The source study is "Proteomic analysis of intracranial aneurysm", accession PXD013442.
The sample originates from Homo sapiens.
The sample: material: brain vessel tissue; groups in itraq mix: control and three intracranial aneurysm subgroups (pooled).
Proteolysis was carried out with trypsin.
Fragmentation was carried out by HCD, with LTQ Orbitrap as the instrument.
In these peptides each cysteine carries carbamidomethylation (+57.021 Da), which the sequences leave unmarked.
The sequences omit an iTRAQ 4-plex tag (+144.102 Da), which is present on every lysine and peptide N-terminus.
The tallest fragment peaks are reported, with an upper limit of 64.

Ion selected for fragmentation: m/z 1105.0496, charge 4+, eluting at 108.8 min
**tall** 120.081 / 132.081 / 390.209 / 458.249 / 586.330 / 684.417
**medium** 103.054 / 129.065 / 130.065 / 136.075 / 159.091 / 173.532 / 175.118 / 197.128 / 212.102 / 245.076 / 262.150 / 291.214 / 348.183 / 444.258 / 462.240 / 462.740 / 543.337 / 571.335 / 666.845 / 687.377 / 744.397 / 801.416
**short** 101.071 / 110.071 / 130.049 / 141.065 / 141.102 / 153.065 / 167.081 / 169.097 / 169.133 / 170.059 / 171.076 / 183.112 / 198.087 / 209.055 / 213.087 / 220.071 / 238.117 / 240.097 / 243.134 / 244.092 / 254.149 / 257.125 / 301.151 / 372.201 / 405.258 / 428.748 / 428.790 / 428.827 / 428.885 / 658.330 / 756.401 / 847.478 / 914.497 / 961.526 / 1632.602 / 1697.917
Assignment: QGQIIYNWQGAQSTQDEVAASAILTAQLDEELGGTPVQSR
Chance of being right: 0.90
Close rivals: none close
Calculated mass: 4416.1955 Da; Explained intensity: 54%; Bond coverage: 13 of 39; Protein match: Gelsolin (GSN, P06396); Residues: 486-525; Measured neutral mass: 4416.169 Da
Explained peaks: y1 (175.118), y2 (262.150), y3 (390.209), y5 (586.330), y6 (687.377), y7 (744.397), y8 (801.416), y9 (914.497), b3 (458.249), b4 (571.335), b5 (684.417), b6 (847.478), b7 (961.526), y3-H2O (372.201), a4 (543.337), internal GA (129.065), internal PV-CO (169.133), internal PV (197.128), internal EL (243.134), internal QD (244.092), internal DE (245.076), internal QGA (257.125), internal TAQ (301.151), Q immonium (101.071), Y immonium (136.075), W immonium (159.091)